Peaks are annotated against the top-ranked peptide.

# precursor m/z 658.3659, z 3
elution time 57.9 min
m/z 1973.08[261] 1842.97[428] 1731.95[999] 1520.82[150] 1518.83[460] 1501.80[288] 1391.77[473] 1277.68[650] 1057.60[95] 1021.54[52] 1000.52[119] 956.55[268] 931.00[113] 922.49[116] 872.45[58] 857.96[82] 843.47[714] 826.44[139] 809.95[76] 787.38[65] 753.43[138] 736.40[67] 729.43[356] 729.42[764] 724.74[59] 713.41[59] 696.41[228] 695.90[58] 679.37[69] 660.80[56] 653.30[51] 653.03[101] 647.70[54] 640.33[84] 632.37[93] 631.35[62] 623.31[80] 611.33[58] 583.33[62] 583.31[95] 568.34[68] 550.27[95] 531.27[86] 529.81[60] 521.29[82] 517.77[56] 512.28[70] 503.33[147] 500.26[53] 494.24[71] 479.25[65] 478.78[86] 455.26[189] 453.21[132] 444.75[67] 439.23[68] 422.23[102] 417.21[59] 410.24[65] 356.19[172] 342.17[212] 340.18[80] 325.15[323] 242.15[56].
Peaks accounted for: y4 at 503.33, y5 +E at 632.37, y6 +P at 729.43, y7 +N at 843.47, y7++ at 422.23, y8 +L at 956.55, y8++ at 478.78, y9 +T at 1057.60, y11 +GY at 1277.68, y12++ +L at 695.90, y13 +Q at 1518.83, y15 +NV at 1731.95, b2 +IQ at 242.15, b3 +N at 356.19, b4 +V at 455.26, b5 +Q at 583.31, b6 +L at 696.41, b7 +G at 753.43, y7-NH3 at 826.44, y13-NH3 at 1501.80, y15-NH3++ at 857.96, y16-NH3 at 1842.97, b6-NH3 at 679.37, b7-NH3 at 736.40, b9-NH3 at 1000.52, precursor at 1973.08
Hits: {"IQNVQLGYTLNPEISKR": "99%"}
Modifications: none
Molecular formula: C87H145N25O27
Monoisotopic mass: 1972.0742 Da
Precursor mass error: +0.9 ppm
Explained intensity: 60%
Neutral mass: 1972.076 Da

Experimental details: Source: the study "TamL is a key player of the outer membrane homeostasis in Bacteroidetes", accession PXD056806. The biological source of the sample is Flavobacterium johnsoniae. Conditions of this sample: medium: CYE medium. Enzyme: trypsin. Instrument used: timsTOF Pro.